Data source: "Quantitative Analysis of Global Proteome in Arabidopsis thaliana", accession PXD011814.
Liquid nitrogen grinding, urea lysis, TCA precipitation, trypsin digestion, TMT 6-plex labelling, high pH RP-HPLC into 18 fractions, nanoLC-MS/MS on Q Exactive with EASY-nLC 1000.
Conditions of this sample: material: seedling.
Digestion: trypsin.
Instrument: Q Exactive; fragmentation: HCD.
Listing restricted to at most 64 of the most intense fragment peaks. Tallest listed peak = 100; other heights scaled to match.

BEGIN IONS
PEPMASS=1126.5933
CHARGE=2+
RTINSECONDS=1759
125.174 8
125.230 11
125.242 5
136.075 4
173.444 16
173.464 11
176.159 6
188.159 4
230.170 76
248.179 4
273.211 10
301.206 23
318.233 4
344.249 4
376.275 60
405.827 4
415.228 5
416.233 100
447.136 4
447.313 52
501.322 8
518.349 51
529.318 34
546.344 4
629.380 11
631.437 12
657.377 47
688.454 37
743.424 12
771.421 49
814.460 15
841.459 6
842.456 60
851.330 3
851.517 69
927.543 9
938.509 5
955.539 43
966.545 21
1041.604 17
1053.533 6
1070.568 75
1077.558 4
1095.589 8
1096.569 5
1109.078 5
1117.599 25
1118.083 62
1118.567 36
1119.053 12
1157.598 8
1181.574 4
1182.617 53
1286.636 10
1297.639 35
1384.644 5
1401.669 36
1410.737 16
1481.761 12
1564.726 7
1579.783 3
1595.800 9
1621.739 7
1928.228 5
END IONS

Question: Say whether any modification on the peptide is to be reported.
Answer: The answer is yes: a TMT 6/10/11-plex tag on the N-terminus and a TMT 6/10/11-plex tag on K17.

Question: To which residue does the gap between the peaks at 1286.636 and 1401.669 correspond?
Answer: gap=115.033; residue=aspartate (D); residue mass=115.027

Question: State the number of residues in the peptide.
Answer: 17 residues long.

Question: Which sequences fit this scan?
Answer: (+229.16)-ADLQNAIDSEDYGLAAK(+229.16) (99%)

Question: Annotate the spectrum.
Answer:
* 136.075 = Y immonium
* 230.170 = intact tag
* 273.211 = a1
* 301.206 = b1
* 376.275 = y1
* 416.233 = b2
* 447.136 = int(DSED)
* 447.313 = y2
* 501.322 = a3
* 518.349 = y3
* 529.318 = b3
* 629.380 = a4
* 631.437 = y4
* 657.377 = b4
* 688.454 = y5
* 743.424 = a5
* 771.421 = b5
* 814.460 = a6
* 842.456 = b6
* 851.517 = y6
* 927.543 = a7
* 938.509 = b7-NH3
* 955.539 = b7
* 966.545 = y7
* 1053.533 = b8-NH3
* 1070.568 = b8
* 1095.589 = y8
* 1117.599 = precursor-H2O 2+
* 1118.083 = precursor-NH3 2+
* 1157.598 = b9
* 1182.617 = y9
* 1286.636 = b10
* 1297.639 = y10
* 1384.644 = b11-NH3
* 1401.669 = b11
* 1410.737 = y11
* 1481.761 = y12
* 1564.726 = b12
* 1595.800 = y13
* 1621.739 = b13

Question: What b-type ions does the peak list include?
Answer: b1, b2, b3, b4, b5, b6, b7, b8, b9, b10, b11, b12 and b13.

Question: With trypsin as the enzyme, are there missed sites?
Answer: Missed sites: 0.